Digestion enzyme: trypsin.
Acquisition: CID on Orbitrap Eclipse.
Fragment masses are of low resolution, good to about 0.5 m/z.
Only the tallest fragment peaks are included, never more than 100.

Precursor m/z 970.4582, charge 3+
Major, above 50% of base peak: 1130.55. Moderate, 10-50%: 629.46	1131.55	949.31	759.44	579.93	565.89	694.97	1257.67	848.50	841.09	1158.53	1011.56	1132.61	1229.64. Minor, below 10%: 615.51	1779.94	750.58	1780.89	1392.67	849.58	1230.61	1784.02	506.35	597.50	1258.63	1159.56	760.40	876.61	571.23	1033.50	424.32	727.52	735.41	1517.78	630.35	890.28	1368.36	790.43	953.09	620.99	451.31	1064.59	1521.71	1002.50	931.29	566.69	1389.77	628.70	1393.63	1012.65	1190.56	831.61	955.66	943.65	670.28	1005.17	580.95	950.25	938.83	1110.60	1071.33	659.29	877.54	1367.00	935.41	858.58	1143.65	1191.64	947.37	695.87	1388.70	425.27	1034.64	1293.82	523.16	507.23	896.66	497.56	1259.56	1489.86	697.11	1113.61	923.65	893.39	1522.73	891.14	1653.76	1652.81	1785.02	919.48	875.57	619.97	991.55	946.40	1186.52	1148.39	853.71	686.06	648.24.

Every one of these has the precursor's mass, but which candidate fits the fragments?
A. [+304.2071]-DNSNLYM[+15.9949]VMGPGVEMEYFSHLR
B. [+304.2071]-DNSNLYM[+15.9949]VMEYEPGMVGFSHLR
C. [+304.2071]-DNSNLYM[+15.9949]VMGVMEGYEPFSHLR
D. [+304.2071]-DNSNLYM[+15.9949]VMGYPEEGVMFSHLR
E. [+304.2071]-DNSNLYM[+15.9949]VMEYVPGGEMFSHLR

E, i.e. [+304.2071]-DNSNLYM[+15.9949]VMEYVPGGEMFSHLR. The number of matched b and y ions is 14 for A, 20 for B, 14 for C, 16 for D and 25 for E.

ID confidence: 99%
Fragment matches: 790.43 is y6; 919.48 is y7; 1033.50 is y9; 1130.55 is y10; 565.89 is y10(2+); 1229.64 is y11; 615.51 is y11(2+); 1392.67 is y12; 1521.71 is y13; 1652.81 is y14; 876.61 is y15(2+); 735.41 is b4; 848.50 is b5; 1011.56 is b6; 1158.53 is b7; 579.93 is b7(2+); 1257.67 is b8; 629.46 is b8(2+); 1388.70 is b9; 694.97 is b9(2+); 1517.78 is b10; 759.44 is b10(2+); 841.09 is b11(2+); 1779.94 is b12; 1368.36 is b21(2+); 506.35 is a2; 849.58 is b5 M+1; 1012.65 is b6 M+1; 1034.64 is y9 M+1; 1131.55 is y10 M+1; 1159.56 is b7 M+1; 1230.61 is y11 M+1; 1258.63 is b8 M+1; 1393.63 is y12 M+1; 1522.73 is y13 M+1; 1653.76 is y14 M+1; 1780.89 is b12 M+1